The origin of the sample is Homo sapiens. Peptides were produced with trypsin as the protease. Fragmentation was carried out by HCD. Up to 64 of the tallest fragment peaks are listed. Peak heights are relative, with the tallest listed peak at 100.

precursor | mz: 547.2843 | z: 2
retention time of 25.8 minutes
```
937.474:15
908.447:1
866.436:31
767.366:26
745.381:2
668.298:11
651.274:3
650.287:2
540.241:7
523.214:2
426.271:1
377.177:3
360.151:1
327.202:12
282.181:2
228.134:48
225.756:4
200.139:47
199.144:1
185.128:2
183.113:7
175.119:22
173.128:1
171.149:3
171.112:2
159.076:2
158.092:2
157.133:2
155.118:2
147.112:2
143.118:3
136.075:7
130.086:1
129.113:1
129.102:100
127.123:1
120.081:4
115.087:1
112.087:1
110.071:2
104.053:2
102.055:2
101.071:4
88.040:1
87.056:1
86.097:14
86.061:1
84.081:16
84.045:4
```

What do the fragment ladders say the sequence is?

Precursor at m/z 547.2843 and 2+, hence neutral mass 1092.554 Da.

Starting from water plus a proton (19.018), the y series reads from the C-terminus:
y1 175.119: +156.101 = R
y3 377.177: +202.058 = a gap consistent with A + M, or D + S
y4 540.241: +163.064 = Y
y5 668.298: +128.057 = Q
y6 767.366: +99.068 = V
y7 866.436: +99.070 = V
y8 937.474: +71.038 = A
Whole peptide (MH+) minus the last y ion: 156.09 = V with the terminal +57.02

The b series is read from the N-terminus and starts from a proton (1.007):
b2 228.134: +227.127 = a gap consistent with A + R, or L/I + N, or Q + V
b3 327.202: +99.068 = V
b4 426.271: +99.069 = V

The steps fix [Carbamidomethyl]-VAVVQY{202.058}R, where a mass stands for residues that they leave open.

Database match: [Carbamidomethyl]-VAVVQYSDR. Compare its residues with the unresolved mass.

The gap of 202.058 is SD, calculated 202.059.
Calculated mass 1092.556 Da; observed 1092.554 Da.

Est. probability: 90%
Assignments: y1 (175.12), y3 (377.18), y4 (540.24), y5 (668.30), y6 (767.37), y7 (866.44), y8 (937.47), b2 (228.13), b3 (327.20), b4 (426.27), y1-NH3 (158.09), y3-NH3 (360.15), y4-NH3 (523.21), y5-H2O (650.29), y5-NH3 (651.27), a1 (129.10), a2 (200.14), internal AV-CO (143.12), internal AV (171.11), internal VV-CO (171.15), internal VV (199.14), immonium Q-NH3 (84.05), immonium D (88.04), immonium Q (101.07), immonium R-NH3 (112.09), immonium R (129.11), immonium Y (136.08)